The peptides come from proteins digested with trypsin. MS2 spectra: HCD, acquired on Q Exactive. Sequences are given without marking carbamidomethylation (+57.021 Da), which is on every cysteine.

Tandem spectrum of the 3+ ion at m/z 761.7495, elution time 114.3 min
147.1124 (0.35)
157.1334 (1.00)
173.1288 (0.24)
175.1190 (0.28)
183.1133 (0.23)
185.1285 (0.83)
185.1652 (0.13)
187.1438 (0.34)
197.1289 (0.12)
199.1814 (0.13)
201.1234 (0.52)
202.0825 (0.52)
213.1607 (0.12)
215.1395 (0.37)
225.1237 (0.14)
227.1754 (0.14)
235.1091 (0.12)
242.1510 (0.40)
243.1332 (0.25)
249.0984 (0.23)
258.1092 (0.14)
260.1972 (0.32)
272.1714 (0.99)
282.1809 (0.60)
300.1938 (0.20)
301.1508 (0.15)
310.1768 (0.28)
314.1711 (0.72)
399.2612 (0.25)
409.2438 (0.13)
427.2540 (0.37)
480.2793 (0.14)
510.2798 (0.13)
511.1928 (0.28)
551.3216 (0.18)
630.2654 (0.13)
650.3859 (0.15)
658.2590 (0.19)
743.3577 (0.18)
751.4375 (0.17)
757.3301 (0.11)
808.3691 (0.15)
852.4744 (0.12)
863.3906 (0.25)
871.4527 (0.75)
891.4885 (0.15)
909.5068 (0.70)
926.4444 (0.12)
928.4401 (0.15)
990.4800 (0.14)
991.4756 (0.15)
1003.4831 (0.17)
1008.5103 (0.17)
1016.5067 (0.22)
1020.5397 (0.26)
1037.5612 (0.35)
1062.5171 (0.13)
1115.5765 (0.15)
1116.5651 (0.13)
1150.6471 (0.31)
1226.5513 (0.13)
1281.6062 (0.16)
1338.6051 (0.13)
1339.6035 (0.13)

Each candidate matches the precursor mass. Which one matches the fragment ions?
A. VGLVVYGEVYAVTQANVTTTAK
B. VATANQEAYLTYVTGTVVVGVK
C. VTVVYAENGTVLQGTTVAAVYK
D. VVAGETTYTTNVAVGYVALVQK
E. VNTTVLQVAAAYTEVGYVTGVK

C. b and y ions matched in the spectrum: 1 for A, 1 for B, 14 for C, 1 for D and 1 for E.

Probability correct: 99%
Matched peaks: 147.11 y1, 173.13 a2, 183.11 b2-18, 201.12 b2, 242.15 internal VAA, 282.18 b3-18, 300.19 b3, 310.18 y2, 399.26 b4, 409.24 y3, 480.28 y4, 510.28 y10-18^2+, 551.32 y5, 650.39 y6, 751.44 y7, 852.47 y8, 891.49 y9-18, 909.51 y9, 1016.51 b10-18, 1020.54 y10-17, 1037.56 y10, 1115.58 b11-18, 1116.57 b11-17, 1150.65 y11